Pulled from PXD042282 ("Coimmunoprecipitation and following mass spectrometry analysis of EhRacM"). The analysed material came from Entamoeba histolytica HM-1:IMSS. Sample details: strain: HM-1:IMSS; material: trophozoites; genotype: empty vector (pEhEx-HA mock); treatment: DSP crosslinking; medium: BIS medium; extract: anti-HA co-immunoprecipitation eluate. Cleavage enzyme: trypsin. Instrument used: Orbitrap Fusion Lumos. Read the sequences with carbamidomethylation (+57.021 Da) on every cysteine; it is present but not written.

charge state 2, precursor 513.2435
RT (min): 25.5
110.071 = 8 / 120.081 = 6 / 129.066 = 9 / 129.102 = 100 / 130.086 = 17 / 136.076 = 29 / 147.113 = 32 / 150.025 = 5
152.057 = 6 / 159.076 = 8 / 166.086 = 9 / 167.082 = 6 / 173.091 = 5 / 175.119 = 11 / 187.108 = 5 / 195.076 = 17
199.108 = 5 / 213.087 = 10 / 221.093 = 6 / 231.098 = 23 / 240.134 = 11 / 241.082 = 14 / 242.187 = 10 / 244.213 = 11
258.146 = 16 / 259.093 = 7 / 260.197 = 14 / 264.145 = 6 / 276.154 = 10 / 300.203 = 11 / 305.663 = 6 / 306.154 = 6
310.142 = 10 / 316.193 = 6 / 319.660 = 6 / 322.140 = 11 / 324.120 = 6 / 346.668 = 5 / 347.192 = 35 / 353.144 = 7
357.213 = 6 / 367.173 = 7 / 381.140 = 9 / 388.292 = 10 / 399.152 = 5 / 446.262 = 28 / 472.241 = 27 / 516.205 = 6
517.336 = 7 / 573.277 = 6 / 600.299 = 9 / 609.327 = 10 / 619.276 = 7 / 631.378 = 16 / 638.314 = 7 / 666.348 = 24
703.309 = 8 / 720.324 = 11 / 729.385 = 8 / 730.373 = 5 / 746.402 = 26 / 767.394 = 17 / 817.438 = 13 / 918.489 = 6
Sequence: EETGYVAEK
Probability: 0.99
Mods: none | Monoisotopic mass: 1024.4713 Da | Share of listed intensity explained: 47% | Bond coverage: 7 of 8 | Source protein: MuT/nudix family protein (EHI_097930, C4M491) | Residues: 113-121 | Taxon: Entamoeba histolytica | Order taken from the database: none
Fragment annotation:
m/z 129.102: y1-H2O
m/z 130.086: y1-NH3
m/z 136.076: Y immonium
m/z 147.113: y1
m/z 231.098: a2
m/z 241.082: b2-H2O
m/z 258.146: y2-H2O
m/z 259.093: b2
m/z 276.154: y2
m/z 322.140: internal-TGY
m/z 347.192: y3
m/z 399.152: b4-H2O
m/z 446.262: y4
m/z 609.327: y5
m/z 666.348: y6
m/z 767.394: y7